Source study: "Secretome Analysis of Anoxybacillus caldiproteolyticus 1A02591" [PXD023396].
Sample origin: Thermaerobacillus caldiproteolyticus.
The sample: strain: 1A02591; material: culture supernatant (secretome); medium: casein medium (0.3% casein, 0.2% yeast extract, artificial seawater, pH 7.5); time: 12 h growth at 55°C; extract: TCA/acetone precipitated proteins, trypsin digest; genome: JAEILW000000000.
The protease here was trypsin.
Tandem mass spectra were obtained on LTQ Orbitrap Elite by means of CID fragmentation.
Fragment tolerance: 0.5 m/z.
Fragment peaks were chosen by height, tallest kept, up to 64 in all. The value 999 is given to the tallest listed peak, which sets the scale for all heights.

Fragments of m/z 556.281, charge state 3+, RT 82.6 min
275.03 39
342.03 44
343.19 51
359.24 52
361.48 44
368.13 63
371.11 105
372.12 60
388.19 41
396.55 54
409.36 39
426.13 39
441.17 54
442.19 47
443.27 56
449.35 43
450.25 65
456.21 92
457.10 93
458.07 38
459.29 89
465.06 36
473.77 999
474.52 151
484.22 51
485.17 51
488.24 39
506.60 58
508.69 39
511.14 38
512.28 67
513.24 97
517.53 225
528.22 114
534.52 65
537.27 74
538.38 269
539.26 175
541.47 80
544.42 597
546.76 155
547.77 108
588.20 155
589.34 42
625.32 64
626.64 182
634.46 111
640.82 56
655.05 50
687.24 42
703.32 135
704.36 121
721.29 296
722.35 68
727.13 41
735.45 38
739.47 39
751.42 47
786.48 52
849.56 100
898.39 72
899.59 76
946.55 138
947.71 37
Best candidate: QMVFQSPGGFEAIQK [99%]
PTMs: none
Formula: C75H115N19O22S
Backbone bonds with an ion: 7 of 14
Taxon: Thermaerobacillus caldiproteolyticus
Labelled peaks:
459.29 y4
588.20 y5
735.45 y6
849.56 y8
946.55 y9
473.77 y9(2+)
517.53 y10(2+)
655.05 y12(2+)
359.24 b3
634.46 b5
721.29 b6
488.24 b4-H2O
703.32 b6-H2O
589.34 y5 13C
722.35 b6 13C
947.71 y9 13C